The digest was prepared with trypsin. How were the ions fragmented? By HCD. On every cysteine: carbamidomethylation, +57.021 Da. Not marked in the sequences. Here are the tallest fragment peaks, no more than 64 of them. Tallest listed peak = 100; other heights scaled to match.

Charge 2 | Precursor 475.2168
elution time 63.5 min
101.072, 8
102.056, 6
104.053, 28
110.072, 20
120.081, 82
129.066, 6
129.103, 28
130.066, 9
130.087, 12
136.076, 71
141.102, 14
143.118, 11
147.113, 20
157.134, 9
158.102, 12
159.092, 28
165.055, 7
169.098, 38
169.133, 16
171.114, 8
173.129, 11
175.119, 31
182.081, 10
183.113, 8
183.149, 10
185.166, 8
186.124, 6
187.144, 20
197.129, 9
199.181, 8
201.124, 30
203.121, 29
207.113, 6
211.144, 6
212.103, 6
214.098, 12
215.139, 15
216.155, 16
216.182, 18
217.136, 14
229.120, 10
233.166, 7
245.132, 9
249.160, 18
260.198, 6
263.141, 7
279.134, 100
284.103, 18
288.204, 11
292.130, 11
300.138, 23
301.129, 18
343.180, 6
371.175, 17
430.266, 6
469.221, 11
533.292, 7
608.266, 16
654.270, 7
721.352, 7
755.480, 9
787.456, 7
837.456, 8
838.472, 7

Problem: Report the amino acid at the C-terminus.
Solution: Tyrosine (Y).

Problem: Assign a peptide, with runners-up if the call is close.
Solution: WNPAMAPY [95%]

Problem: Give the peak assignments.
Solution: 104.053 (imm M); 136.076 (imm Y); 159.092 (imm W); 182.081 (y1); 279.134 (y2); 284.103 (b2-17); 300.138 (internal PAM); 301.129 (b2); 371.175 (internal PAMA); 469.221 (b4); 654.270 (b6-17)

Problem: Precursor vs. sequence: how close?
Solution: The error is +2.8 ppm, given a calculated m/z of 475.2155.

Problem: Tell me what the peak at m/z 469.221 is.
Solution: That's b4 at m/z 469.221, in other words the first 4 residues (WNPA), charge 1+.

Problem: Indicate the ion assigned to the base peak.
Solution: Ion: y2. m/z: 279.134. Corresponds to the last 2 residues (PY), charge 1+.

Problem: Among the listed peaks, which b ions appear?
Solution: b2 and b4.